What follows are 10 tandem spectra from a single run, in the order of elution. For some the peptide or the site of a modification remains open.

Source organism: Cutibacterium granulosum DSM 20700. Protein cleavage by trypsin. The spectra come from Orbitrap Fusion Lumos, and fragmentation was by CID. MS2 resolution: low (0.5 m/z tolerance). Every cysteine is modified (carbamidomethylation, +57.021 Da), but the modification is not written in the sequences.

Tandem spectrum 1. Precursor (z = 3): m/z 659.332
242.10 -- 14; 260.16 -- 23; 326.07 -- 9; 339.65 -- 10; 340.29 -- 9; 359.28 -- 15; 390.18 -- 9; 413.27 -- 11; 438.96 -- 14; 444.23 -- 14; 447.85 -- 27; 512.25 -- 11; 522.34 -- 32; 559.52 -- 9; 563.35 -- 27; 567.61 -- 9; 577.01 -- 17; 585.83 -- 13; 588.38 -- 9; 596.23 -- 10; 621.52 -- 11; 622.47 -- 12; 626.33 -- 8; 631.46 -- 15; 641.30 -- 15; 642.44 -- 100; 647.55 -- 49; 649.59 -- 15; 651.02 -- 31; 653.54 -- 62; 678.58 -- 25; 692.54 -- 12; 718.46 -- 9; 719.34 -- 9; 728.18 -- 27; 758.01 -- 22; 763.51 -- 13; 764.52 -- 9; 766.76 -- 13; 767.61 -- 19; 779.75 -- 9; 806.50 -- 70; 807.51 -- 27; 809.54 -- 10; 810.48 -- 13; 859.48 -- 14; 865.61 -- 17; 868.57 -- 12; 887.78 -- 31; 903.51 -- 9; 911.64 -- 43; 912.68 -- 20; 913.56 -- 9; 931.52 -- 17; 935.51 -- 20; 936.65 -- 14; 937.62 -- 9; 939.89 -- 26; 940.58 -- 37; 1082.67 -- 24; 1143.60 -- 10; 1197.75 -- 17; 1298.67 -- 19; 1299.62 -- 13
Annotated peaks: [(260.16, "y(2) +LK"), (359.28, "y(3) +V"), (522.34, "y(4) +Y"), (621.52, "y(5) +V"), (806.50, "y(7) +GQ"), (935.51, "y(8) +E"), (1082.67, "y(9) +F"), (1197.75, "y(10) +D"), (1298.67, "y(11) +T"), (718.46, "y(12)(2+) +H"), (766.76, "y(13)(2+) +P"), (911.64, "y(16)(2+) +STT"), (939.89, "y(17)(2+) +G"), (242.10, "b(3) +PGS"), (444.23, "b(5) +TT"), (339.65, "b(7)(2+) +PH"), (390.18, "b(8)(2+) +T"), (447.85, "b(9)(2+) +D"), (585.83, "b(11)(2+) +FE"), (678.58, "b(13)(2+) +GQ"), (728.18, "b(14)(2+) +V"), (809.54, "b(15)(2+) +Y"), (758.01, "y(13)-H2O(2+)"), (438.96, "b(9)-H2O(2+)"), (577.01, "b(11)-H2O(2+)"), (653.54, "precursor-H2O(3+)"), (807.51, "y(7) isotope"), (936.65, "y(8) isotope"), (1299.62, "y(11) isotope")]
Sequence: PGSTTPHTDFEGQVYVLK, 99%

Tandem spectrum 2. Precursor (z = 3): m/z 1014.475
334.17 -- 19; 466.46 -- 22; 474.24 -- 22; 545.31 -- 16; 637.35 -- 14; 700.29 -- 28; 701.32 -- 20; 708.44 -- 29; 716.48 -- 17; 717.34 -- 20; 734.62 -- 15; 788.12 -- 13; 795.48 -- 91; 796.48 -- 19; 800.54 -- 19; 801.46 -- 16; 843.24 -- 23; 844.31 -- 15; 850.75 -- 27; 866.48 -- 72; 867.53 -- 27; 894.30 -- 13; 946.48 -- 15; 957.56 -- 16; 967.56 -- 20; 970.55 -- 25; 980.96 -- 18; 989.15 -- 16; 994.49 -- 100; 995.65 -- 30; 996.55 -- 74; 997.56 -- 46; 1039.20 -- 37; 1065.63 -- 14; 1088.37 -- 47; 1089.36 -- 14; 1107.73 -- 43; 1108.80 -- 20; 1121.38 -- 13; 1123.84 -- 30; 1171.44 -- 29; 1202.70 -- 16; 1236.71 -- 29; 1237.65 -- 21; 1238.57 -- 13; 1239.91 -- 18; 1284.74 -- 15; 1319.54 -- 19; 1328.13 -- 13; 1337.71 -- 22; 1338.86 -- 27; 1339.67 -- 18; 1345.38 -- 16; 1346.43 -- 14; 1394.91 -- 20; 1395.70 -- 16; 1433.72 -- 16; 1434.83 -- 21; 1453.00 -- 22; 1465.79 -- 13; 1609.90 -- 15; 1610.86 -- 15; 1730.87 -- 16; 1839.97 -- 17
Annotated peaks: [(474.24, "y(4)"), (545.31, "y(5) +A"), (708.44, "y(6) +Y"), (795.48, "y(7) +S"), (866.48, "y(8) +A"), (994.49, "y(9) +Q"), (1107.73, "y(10) +L"), (1236.71, "y(11) +E"), (1337.71, "y(12) +T"), (1839.97, "y(17)"), (989.15, "y(18)(2+) +H"), (1039.20, "y(19)(2+) +T"), (1121.38, "y(20)(2+) +Y"), (1171.44, "y(21)(2+) +T"), (1453.00, "y(26)(2+)"), (700.29, "b(6)"), (1065.63, "b(9) +TYT"), (716.48, "b(12)(2+) +HND"), (1088.37, "b(19)(2+)"), (1123.84, "b(20)(2+) +A"), (1284.74, "b(23)(2+) +SYA"), (1328.13, "b(24)(2+) +S"), (334.17, "b(3)-H2O"), (946.48, "b(8)-H2O"), (796.48, "y(7) isotope"), (867.53, "y(8) isotope"), (995.65, "y(9) isotope"), (1108.80, "y(10) isotope"), (1237.65, "y(11) isotope")]
Sequence: HDVNAYTYTHNDGSQ(+0.98)TELQASYASVLR, 40% or HDVNAYTYTHNDGSQTELQASYASVLR isolated at M+1, 25% or HDVNAYTYTHN(+0.98)DGSQTELQASYASVLR, 25%

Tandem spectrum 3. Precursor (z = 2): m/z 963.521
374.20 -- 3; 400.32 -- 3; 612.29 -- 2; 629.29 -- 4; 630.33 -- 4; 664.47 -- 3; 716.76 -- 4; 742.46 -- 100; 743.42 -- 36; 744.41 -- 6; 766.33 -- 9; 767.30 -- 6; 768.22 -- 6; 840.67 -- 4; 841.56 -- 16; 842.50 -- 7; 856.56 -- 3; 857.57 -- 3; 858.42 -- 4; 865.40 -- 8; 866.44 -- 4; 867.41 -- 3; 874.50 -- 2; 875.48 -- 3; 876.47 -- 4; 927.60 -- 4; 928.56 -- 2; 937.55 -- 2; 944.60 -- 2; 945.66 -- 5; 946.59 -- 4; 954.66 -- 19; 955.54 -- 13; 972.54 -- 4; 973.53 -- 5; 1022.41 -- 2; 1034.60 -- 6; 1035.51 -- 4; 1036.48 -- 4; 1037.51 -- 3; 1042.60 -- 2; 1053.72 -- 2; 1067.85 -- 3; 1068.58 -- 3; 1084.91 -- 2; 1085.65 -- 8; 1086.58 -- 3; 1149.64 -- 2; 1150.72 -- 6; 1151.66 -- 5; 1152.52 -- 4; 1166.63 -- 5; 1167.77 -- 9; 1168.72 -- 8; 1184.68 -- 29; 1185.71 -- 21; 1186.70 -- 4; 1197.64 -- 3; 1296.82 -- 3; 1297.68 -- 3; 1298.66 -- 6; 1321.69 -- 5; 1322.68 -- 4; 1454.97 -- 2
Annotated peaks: [(374.20, "y(4)"), (742.46, "y(8)"), (841.56, "y(9) +V"), (954.66, "y(10) +L"), (1053.72, "y(11) +V"), (1167.77, "y(12) +N"), (1296.82, "y(13) +E"), (630.33, "b(7)"), (972.54, "b(10) +ENV"), (1085.65, "b(11) +L"), (1184.68, "b(12) +V"), (937.55, "y(10)-NH3"), (1150.72, "y(12)-NH3"), (612.29, "b(7)-H2O"), (856.56, "b(9)-NH3"), (1068.58, "b(11)-NH3"), (1166.63, "b(12)-H2O"), (944.60, "a(10)"), (743.42, "y(8) isotope"), (842.50, "y(9) isotope"), (1086.58, "b(11) isotope"), (1151.66, "y(12)-NH3 isotope"), (1168.72, "y(12) isotope"), (1185.71, "b(12) isotope"), (1297.68, "y(13) isotope")]
Sequence: LVSGSADENVLVPTAVGAAR, 90%

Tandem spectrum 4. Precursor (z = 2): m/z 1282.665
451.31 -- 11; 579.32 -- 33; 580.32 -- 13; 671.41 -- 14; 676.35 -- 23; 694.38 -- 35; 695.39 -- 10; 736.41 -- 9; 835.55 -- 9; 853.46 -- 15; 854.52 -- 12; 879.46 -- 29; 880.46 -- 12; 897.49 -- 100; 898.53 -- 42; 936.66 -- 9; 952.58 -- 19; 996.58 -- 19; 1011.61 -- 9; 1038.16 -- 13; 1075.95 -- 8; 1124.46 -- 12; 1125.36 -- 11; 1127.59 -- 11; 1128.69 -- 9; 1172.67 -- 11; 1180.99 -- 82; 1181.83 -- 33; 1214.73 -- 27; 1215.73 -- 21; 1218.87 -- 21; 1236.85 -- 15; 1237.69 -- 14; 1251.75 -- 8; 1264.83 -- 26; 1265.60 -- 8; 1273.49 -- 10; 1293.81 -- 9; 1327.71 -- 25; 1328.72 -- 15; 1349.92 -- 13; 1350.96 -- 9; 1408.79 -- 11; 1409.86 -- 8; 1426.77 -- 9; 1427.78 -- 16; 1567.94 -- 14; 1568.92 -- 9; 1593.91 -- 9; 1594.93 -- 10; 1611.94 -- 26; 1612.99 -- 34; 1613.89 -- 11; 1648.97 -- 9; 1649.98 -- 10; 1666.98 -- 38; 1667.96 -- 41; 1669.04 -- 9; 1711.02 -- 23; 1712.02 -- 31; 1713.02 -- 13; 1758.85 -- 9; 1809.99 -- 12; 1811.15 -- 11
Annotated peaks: [(671.41, "y(6)"), (897.49, "y(8) +PE"), (996.58, "y(9) +V"), (1127.59, "y(10) +M"), (1214.73, "y(11) +S"), (1327.71, "y(12) +L"), (1426.77, "y(13) +V"), (1611.94, "y(15) +GQ"), (1711.02, "y(16) +V"), (1809.99, "y(17) +V"), (853.46, "b(10)"), (952.58, "b(11) +V"), (1236.85, "b(14) +GQV"), (1349.92, "b(15) +L"), (1567.94, "b(17) +SM"), (1666.98, "b(18) +V"), (879.46, "y(8)-H2O"), (1408.79, "y(13)-H2O"), (1593.91, "y(15)-H2O"), (736.41, "b(9)-H2O"), (835.55, "b(10)-H2O"), (1648.97, "b(18)-H2O"), (1180.99, "b(24)(2+) or y(23)-H2O(2+)"), (1273.49, "precursor-H2O(2+)"), (898.53, "y(8) isotope"), (1128.69, "y(10) isotope"), (1215.73, "y(11) isotope"), (1237.69, "b(14) isotope"), (1328.72, "y(12) isotope"), (1350.96, "b(15) isotope"), (1409.86, "y(13)-H2O isotope"), (1568.92, "b(17) isotope"), (1667.96, "b(18) isotope"), (1811.15, "y(17) isotope")]
Sequence: AGGEVSGPVVVGQVLSMVPESHKN(+0.98)GK isolated at M+1, 90%

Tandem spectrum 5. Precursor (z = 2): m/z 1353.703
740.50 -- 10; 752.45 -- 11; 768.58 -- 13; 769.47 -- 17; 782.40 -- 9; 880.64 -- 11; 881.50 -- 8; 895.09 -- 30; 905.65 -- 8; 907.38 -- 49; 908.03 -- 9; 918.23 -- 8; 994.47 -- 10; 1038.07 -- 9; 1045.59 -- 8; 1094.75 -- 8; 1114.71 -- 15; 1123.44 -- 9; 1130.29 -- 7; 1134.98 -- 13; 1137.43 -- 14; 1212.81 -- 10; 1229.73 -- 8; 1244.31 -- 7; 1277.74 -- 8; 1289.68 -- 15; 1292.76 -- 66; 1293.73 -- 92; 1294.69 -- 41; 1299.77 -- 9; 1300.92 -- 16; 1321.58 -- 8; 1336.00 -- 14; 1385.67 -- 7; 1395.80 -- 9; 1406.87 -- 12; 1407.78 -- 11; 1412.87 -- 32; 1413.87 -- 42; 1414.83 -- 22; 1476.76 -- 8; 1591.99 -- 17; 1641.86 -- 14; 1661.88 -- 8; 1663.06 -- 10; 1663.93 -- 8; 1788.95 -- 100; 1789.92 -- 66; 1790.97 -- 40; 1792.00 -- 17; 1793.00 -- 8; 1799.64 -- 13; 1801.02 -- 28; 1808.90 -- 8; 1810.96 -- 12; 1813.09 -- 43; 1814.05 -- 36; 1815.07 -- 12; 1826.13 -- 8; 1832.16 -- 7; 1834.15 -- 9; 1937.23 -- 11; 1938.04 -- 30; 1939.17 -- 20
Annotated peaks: [(752.45, "y(7)"), (880.64, "y(9) +GA"), (1292.76, "y(13)"), (1476.76, "y(15) +AL"), (1591.99, "y(16) +N(+0.98)"), (1663.06, "y(17) +A"), (1938.04, "y(20) +GSM"), (1038.07, "y(21)(2+) +H"), (1094.75, "y(22)(2+) +L"), (768.58, "b(7)"), (1114.71, "b(11)"), (1229.73, "b(12) +N(+0.98)"), (1413.87, "b(14) +AL"), (1641.86, "b(16) +PM"), (1826.13, "b(18) +AL"), (1212.81, "b(12)-NH3"), (1395.80, "b(14)-H2O"), (740.50, "a(7)"), (1414.83, "b(14) isotope"), (1663.93, "y(17) isotope"), (1939.17, "y(20) isotope")]
Sequence: LIGSFLHGSMAN(+0.98)ALPMALGAQASHPGR isolated at M+1, 85%

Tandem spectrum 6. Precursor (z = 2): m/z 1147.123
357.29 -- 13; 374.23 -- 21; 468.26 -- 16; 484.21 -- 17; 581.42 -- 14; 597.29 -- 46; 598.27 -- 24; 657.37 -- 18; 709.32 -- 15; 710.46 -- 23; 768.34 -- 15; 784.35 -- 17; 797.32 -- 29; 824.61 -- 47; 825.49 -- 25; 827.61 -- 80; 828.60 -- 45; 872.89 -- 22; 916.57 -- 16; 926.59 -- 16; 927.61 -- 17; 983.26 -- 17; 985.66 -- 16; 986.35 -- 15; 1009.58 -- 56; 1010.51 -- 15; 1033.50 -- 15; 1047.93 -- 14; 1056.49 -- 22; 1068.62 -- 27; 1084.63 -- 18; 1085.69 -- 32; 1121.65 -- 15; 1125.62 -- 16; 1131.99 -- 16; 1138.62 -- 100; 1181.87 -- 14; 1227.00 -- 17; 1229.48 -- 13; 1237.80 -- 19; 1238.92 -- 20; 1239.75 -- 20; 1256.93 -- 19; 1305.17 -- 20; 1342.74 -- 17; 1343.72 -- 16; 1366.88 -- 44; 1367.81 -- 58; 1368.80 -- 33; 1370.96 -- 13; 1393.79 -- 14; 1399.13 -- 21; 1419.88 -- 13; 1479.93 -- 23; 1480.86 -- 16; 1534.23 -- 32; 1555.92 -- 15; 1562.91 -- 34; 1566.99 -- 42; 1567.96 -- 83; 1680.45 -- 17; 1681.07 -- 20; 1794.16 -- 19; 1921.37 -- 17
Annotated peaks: [(357.29, "y(3) +LPK"), (824.61, "y(8)"), (1009.58, "y(10) +GQ"), (1237.80, "y(12) +VE"), (1366.88, "y(13) +E"), (1479.93, "y(14) +I"), (1566.99, "y(15) +S"), (784.35, "y(15)(2+)"), (1921.37, "y(18) +QLL"), (927.61, "b(8)"), (1056.49, "b(9) +E"), (1121.65, "y(11)-NH3"), (484.21, "b(4)-NH3"), (597.29, "b(5)-NH3"), (709.32, "b(6)-H2O"), (710.46, "b(6)-NH3"), (797.32, "b(7)-NH3"), (598.27, "b(5)-NH3 isotope"), (825.49, "y(8) isotope"), (1010.51, "y(10) isotope"), (1480.86, "y(14) isotope")]
Sequence: QEN(+0.98)QLLSIEVEGQSPVLALPK, 60% or QENQ(+0.98)LLSIEVEGQSPVLALPK, 30%

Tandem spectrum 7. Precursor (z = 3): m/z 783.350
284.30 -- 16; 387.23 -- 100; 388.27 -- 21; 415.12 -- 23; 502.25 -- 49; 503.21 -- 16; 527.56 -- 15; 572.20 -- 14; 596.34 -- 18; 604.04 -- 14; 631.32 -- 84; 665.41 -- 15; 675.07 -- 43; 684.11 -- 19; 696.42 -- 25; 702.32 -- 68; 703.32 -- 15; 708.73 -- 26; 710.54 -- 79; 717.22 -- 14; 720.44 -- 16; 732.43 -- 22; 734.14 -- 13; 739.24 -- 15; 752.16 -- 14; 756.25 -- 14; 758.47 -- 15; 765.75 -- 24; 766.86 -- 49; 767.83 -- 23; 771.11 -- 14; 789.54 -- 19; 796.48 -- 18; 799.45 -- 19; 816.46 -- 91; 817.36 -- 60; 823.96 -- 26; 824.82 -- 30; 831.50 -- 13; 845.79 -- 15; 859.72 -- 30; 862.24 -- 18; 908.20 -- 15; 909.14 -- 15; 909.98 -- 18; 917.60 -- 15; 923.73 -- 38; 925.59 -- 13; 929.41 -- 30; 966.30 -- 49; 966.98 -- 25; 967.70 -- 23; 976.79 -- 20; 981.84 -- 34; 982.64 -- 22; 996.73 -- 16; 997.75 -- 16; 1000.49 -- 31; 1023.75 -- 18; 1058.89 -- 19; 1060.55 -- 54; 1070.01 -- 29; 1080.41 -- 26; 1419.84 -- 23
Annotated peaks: [(387.23, "y(3) +PDR"), (502.25, "y(4) +D"), (631.32, "y(5) +E"), (702.32, "y(6) +A"), (816.46, "y(7) +N"), (929.41, "y(8) +L"), (1000.49, "y(9) +A"), (717.22, "y(12)(2+) +MWD"), (675.07, "b(10)(2+)"), (710.54, "b(11)(2+) +A"), (766.86, "b(12)(2+) +L"), (823.96, "b(13)(2+) +N"), (859.72, "b(14)(2+) +A"), (981.84, "b(16)(2+) +ED"), (923.73, "y(15)(2+) or b(15)(2+)"), (388.27, "y(3) isotope"), (703.32, "y(6) isotope"), (817.36, "y(7) isotope")]
Sequence: PLEYFEHMWDALNAEDPDR, 99%

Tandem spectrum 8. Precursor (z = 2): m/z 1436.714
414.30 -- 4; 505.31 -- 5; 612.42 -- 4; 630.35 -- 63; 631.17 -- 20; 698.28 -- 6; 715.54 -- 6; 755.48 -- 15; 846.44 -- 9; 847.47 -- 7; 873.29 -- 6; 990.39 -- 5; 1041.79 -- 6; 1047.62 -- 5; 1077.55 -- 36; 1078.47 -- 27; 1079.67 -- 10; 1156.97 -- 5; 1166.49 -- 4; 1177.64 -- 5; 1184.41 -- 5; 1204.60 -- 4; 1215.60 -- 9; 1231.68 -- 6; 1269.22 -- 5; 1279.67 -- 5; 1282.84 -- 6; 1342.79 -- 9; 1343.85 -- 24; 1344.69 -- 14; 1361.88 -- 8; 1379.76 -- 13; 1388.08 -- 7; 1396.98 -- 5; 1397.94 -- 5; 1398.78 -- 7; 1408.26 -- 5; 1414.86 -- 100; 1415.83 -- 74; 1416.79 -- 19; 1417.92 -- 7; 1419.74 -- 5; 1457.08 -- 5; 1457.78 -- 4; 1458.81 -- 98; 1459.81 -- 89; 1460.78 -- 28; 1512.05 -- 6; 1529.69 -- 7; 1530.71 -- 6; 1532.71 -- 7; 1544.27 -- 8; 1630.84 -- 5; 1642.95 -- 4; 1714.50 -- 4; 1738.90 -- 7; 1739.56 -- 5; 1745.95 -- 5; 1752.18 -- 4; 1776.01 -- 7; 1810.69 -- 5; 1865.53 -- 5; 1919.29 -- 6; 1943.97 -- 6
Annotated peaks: [(630.35, "y(6)"), (1414.86, "y(14)"), (846.44, "b(8)"), (1458.81, "b(14)"), (612.42, "y(6)-H2O"), (1396.98, "y(14)-H2O"), (1343.85, "y(13) or b(13)"), (631.17, "y(6) isotope"), (1415.83, "y(14) isotope"), (1459.81, "b(14) isotope")]
Sequence: DIMAMGARPIGVMN(+0.98)ALAFGPLDAPDTAR, 35%

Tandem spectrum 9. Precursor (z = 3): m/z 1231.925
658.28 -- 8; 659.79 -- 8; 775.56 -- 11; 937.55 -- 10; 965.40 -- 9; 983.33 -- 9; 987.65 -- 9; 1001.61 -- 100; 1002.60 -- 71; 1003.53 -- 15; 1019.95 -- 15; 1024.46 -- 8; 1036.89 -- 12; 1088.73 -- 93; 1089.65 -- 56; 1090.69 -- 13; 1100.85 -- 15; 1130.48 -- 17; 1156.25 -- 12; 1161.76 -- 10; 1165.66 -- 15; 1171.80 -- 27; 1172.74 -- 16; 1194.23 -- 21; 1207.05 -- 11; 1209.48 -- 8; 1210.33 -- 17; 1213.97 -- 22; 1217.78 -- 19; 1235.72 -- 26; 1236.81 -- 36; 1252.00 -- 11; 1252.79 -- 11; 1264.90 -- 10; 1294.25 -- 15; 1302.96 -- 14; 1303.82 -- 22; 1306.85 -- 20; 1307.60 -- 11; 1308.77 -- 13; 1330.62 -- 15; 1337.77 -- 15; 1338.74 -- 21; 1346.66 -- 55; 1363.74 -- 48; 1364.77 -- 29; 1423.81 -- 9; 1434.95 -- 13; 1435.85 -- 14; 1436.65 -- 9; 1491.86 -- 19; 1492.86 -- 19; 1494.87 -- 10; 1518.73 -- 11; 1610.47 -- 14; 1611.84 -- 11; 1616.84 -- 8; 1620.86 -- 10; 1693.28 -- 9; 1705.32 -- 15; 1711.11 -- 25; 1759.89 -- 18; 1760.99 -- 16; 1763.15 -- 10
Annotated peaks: [(775.56, "y(7)"), (1001.61, "y(9) +PE"), (1088.73, "y(10) +S"), (1235.72, "y(11) +F"), (1306.85, "y(12) +A"), (1363.74, "y(13) +G"), (1434.95, "y(14) +A"), (1491.86, "y(15) +G"), (1165.66, "b(24)(2+)"), (1194.23, "b(25)(2+) +G"), (1346.66, "b(28)(2+) +AFS"), (1759.89, "b(36)(2+)"), (1294.25, "b(27)-H2O(2+)"), (1337.77, "b(28)-H2O(2+)"), (1089.65, "y(10) isotope"), (1364.77, "y(13) isotope"), (1435.85, "y(14) isotope"), (1492.86, "y(15) isotope")]
Sequence: DDFFPQ(+0.98)ADMIAGHSVGEIAAGAGAGAFSPEAAM(+15.99)VLVR isolated at M+1, 55% or DDFFPQADMIAGHSVGEIAAGAGAGAFSPEAAM(+15.99)VLVR isolated at M+2, 35%

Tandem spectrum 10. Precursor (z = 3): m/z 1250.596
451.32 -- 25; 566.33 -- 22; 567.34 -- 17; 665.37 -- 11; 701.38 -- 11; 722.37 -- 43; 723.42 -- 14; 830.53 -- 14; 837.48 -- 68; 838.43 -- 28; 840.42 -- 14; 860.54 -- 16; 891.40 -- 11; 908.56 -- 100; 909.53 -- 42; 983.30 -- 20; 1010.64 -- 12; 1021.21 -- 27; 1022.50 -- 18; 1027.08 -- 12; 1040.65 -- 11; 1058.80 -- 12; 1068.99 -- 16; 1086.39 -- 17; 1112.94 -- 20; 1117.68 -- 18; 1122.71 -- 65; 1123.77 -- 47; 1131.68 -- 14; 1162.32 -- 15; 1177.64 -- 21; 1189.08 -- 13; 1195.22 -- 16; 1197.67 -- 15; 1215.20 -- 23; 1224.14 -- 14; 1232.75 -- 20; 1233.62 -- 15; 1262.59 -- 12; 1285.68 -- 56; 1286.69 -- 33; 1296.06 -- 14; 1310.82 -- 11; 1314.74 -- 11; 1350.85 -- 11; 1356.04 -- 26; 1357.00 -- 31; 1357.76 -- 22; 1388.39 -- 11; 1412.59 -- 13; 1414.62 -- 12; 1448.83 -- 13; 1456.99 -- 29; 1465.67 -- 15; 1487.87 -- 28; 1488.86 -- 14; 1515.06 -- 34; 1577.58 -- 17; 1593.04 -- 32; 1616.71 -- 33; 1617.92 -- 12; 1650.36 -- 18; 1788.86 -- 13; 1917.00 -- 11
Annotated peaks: [(451.32, "y(3) +YIR"), (566.33, "y(4) +D"), (665.37, "y(5) +V"), (722.37, "y(6) +G"), (837.48, "y(7) +D"), (908.56, "y(8) +A"), (1122.71, "y(10) +TL"), (1285.68, "y(11) +Y"), (1357.00, "y(12) +A"), (1487.87, "y(13) +M"), (1616.71, "y(14) +E"), (701.38, "b(6)"), (1010.64, "b(19)(2+)"), (1131.68, "b(21)(2+) +IE"), (1232.75, "b(23)(2+) +MA"), (1456.99, "b(27)(2+)"), (891.40, "y(8)-NH3"), (1117.68, "a(10)"), (723.42, "y(6) isotope"), (838.43, "y(7) isotope"), (909.53, "y(8) isotope"), (1123.77, "y(10) isotope"), (1286.69, "y(11) isotope"), (1488.86, "y(13) isotope")]
Sequence: WNSISISGYHMQEAGATADIEMAYTLADGVDYIR isolated at M+1, 40% or WNSISISGYHMQ(+0.98)EAGATADIEMAYTLADGVDYIR, 30% or WN(+0.98)SISISGYHMQEAGATADIEMAYTLADGVDYIR, 20%